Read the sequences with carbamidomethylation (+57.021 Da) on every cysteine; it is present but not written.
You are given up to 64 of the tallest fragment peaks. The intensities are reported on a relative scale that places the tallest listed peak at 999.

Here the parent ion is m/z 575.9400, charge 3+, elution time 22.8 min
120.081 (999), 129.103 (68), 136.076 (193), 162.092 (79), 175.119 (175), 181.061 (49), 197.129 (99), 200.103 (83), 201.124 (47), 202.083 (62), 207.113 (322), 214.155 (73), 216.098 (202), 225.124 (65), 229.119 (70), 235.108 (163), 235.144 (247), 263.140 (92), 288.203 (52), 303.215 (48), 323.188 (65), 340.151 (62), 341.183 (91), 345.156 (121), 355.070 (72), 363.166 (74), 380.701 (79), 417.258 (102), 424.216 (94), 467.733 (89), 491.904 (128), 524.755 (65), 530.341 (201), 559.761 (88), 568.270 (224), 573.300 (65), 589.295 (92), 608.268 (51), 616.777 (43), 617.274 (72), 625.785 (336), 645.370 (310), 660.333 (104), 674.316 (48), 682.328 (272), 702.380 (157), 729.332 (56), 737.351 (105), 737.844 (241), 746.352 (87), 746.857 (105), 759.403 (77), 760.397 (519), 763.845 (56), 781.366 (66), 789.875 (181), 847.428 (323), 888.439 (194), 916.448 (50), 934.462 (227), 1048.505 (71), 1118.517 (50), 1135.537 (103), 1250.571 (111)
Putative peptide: FSQLDSNSSN[+0.9840]DINKR
Estimated confidence: very strong
Chemical formula: C70H112N22O29; Bond coverage: 14 of 14; Species: Homo sapiens
What each peak is: 120.081 immonium F, 175.119 y1+, 201.124 internal LD-CO, 202.083 internal SN, 207.113 a2+, 216.098 internal SQ, 229.119 internal LD, 235.108 b2+, 303.215 y2+, 323.188 y5++, 345.156 b3-H2O+, 363.166 b3+, 380.701 y6++, 417.258 y3+, 424.216 y7++, 467.733 y8++, 524.755 y9++, 530.341 y4+, 559.761 y10-NH3++, 568.270 y10++, 616.777 y11-H2O++, 617.274 y11-NH3++, 625.785 y11++, 645.370 y5+, 682.328 y12++, 737.351 y13-H2O++, 737.844 y13-NH3++, 746.352 y13++, 746.857 y13++ isotope, 760.397 y6+, 781.366 y14-NH3++, 789.875 y14++, 847.428 y7+, 916.448 y8-H2O+, 934.462 y8+, 1048.505 y9+, 1118.517 y10-NH3+, 1135.537 y10+, 1250.571 y11+

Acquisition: Source species: Homo sapiens. Which fragmentation method? HCD.